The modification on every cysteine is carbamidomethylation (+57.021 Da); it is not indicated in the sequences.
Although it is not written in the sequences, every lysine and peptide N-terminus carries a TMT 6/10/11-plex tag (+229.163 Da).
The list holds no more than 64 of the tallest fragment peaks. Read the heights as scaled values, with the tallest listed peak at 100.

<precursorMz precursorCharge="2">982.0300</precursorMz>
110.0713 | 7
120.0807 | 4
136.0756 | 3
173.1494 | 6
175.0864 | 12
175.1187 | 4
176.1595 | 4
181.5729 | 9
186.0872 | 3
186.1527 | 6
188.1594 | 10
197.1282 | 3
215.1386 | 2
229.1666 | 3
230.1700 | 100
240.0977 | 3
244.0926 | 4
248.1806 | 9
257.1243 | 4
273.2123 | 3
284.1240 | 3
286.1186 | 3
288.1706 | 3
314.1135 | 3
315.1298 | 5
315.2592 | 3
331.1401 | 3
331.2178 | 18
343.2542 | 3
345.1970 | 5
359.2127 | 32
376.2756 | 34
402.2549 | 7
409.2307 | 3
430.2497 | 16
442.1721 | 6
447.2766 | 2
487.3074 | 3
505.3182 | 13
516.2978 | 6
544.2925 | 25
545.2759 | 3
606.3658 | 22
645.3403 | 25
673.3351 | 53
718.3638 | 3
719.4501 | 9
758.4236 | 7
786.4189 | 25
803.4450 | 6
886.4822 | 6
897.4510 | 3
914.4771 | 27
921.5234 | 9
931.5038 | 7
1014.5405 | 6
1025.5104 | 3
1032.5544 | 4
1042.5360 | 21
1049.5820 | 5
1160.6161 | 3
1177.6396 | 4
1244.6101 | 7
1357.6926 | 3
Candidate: EANELQQW[Oxidation]ITEK
How sure: 90%
Mods: oxidation on W8
Precursor error: -0.5 ppm
Bonds covered: 11 of 11
Protein match: Spectrin alpha chain, non-erythrocytic 1 (Sptan1, P16546)
Location: 1099-1110
Neutral mass: 1962.045 Da
Matched peaks:
110.0713 | 7 n/a
120.0807 | 4 n/a
136.0756 | 3 n/a
173.1494 | 6 n/a
175.0864 | 12 n/a
175.1187 | 4 n/a
176.1595 | 4 n/a
181.5729 | 9 n/a
186.0872 | 3 AN internal
186.1527 | 6 n/a
188.1594 | 10 n/a
197.1282 | 3 IT-18 internal
215.1386 | 2 IT internal
229.1666 | 3 n/a
230.1700 | 100 tag ion
240.0977 | 3 n/a
244.0926 | 4 NE internal
248.1806 | 9 n/a
257.1243 | 4 QQ internal
273.2123 | 3 n/a
284.1240 | 3 n/a
286.1186 | 3 n/a
288.1706 | 3 n/a
314.1135 | 3 n/a
315.1298 | 5 ANE internal
315.2592 | 3 n/a
331.1401 | 3 QW[Oxidation] internal
331.2178 | 18 a1
343.2542 | 3 n/a
345.1970 | 5 n/a
359.2127 | 32 b1
376.2756 | 34 y1
402.2549 | 7 a2
409.2307 | 3 n/a
430.2497 | 16 b2
442.1721 | 6 n/a
447.2766 | 2 n/a
487.3074 | 3 y2-18
505.3182 | 13 y2
516.2978 | 6 a3
544.2925 | 25 b3
545.2759 | 3 n/a
606.3658 | 22 y3
645.3403 | 25 a4
673.3351 | 53 b4
718.3638 | 3 n/a
719.4501 | 9 y4
758.4236 | 7 a5
786.4189 | 25 b5
803.4450 | 6 n/a
886.4822 | 6 a6
897.4510 | 3 b6-17
914.4771 | 27 b6
921.5234 | 9 y5
931.5038 | 7 n/a
1014.5405 | 6 a7
1025.5104 | 3 b7-17
1032.5544 | 4 y6-17
1042.5360 | 21 b7
1049.5820 | 5 y6
1160.6161 | 3 y7-17
1177.6396 | 4 y7
1244.6101 | 7 b8
1357.6926 | 3 b9

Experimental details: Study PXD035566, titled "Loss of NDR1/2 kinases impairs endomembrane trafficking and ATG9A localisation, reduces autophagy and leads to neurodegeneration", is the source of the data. The material is from Mus musculus. Sample conditions: strain: C57BL/6J background; material: hippocampus; time: postnatal day 20; extract: total proteome (phospho-enrichment flow-through), high-pH reversed-phase fraction; tmt mix: 5 control and 5 Ndr1/2 double knockout hippocampi; fraction: high-pH fraction 4. Enzymatic digestion was performed using trypsin. Fragmentation was carried out by HCD, with Orbitrap Eclipse as the instrument.